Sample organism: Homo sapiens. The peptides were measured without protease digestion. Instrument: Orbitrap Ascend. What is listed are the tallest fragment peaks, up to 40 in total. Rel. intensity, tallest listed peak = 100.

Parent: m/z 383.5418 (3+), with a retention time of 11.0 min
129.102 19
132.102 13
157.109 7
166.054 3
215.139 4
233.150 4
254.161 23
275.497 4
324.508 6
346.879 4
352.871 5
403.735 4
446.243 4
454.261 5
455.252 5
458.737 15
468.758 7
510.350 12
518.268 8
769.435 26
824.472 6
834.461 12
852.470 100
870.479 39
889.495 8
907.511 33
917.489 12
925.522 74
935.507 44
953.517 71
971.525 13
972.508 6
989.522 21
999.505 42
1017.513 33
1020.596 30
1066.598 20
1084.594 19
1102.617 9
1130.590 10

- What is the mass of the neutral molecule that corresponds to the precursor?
  Result 1147.604 Da; calc: (m/z − 1.00728) × 3.

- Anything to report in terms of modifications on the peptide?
  Yes, the following: oxidation on M8.

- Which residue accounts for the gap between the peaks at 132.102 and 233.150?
  Gap 101.048: threonine (T), residue mass 101.048.

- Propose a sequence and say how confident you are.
  RPKKSGDM[Oxidation]TL, very high, 99%

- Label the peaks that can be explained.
  132.102,y1
215.139,y2-H2O
233.150,y2
254.161,b2
458.737,b8²⁺
510.350,b4
769.435,b7
852.470,b8-CH4SO
953.517,b9-CH4SO
989.522,a9
999.505,b9-H2O
1017.513,b9

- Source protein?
  Biorientation of chromosomes in cell division protein 1-like 1 (BOD1L1, Q8NFC6), residues 1104 to 1113.